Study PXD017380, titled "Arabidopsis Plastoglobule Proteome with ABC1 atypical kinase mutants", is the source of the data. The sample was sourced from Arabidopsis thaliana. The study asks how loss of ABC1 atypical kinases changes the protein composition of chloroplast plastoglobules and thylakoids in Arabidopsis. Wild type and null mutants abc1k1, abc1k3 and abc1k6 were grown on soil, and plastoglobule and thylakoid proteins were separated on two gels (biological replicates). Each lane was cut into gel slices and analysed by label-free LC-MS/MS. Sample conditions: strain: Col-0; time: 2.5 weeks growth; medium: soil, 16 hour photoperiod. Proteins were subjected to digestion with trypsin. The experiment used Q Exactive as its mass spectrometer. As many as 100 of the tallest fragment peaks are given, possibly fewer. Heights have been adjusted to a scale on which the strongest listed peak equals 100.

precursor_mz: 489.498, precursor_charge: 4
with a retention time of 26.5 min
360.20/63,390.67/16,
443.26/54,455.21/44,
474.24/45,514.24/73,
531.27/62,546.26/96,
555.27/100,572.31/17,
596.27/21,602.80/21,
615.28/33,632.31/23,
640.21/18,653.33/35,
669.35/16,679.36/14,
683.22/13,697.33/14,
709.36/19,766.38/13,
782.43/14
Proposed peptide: DDLGKGGHELSLTTGNAGGR
Probability: 90%
Mods: none
Calculated monoisotopic mass: 1953.9504 Da
Explained intensity: 72%
Backbone bonds with an ion: 6 of 19
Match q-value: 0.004
Order not fixed by the main ion series: D1-E9, L10-S11, L12-T13, A17-R20
Ion assignments: 360.20 y4, 455.21 b9++, 474.24 y5, 514.24 y6-NH3, 531.27 y6, 546.26 b11-H2O++, 555.27 b11++, 602.80 b12-H2O++, 615.28 y7-NH3, 632.31 y7, 653.33 b13-H2O++